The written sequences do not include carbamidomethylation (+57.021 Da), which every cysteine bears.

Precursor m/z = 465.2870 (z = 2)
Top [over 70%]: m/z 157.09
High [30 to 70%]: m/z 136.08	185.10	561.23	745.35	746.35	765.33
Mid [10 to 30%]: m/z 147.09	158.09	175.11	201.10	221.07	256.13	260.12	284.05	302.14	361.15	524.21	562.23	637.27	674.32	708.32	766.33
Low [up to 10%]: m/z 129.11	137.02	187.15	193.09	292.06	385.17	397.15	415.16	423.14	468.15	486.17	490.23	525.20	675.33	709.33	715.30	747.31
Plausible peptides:
1) AIAIAETLK [confident]
Molecular formula: C42H76N10O13
Precursor mass error: +0.1 ppm
Bonds covered: 7 of 8
From protein: L-glutamate gamma-semialdehyde dehydrogenase (Tery_3446, Q10YY5)
Position in protein: 373-381
Annotation: 157.09 a2; 745.35 y7; 185.10 b2; 765.33 b8-H2O; 561.23 y5; 361.15 y3; 674.32 y6; 766.33 b8-H2O isotope; 256.13 b3; 562.23 y5 isotope; 147.09 y1; 260.12 y2; 490.23 y4; 129.11 y1-H2O; 423.14 b5-NH3; 675.33 y6 isotope

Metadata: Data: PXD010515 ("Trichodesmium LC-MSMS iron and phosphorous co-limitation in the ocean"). The sample was obtained from Trichodesmium erythraeum IMS101. Experimental condition: strain: IMS101. The protein sample was treated with trypsin for digestion. The experiment used Orbitrap Fusion as its mass spectrometer. Expect fragment mass errors of up to 0.5 m/z.